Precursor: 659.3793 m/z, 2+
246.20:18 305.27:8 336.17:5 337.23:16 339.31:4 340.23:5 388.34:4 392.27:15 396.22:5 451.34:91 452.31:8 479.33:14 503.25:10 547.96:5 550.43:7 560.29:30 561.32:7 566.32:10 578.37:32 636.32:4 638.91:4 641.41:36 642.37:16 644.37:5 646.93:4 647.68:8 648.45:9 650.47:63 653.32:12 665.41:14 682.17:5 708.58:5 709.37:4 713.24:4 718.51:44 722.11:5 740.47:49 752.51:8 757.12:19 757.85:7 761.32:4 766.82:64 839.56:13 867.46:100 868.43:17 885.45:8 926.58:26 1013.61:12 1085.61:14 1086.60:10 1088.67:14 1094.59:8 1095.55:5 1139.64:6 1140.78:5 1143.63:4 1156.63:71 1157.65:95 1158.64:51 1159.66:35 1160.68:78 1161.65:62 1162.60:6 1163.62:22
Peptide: [+304.2071]-SSVSSDK[+304.2071], firm
PTMs: a TMTpro tag on the N-terminus and a TMTpro tag on K7 | Monoisotopic mass: 1316.7433 Da | Bonds covered: 6 of 6 | Neutral mass: 1316.744 Da
Fragment matches: y2 566.32 | y3 653.32 | y4 740.47 | y5 839.56 | y6 926.58 | b1 392.27 | b2 479.33 | b3 578.37 | b4 665.41 | b5 752.51 | b6 867.46 | y3-NH3 636.32 | b3-H2O 560.29 | a3 550.43 | y1 or a2 451.34 | parent-H2O^2 650.47 | b6 13C 868.43

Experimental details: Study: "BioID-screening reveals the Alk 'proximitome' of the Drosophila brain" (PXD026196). Source species: Drosophila melanogaster. The digestion used trypsin. MS2 spectra: CID, acquired on Orbitrap Fusion Lumos. Low-resolution MS/MS; allow 0.5 m/z on fragment masses.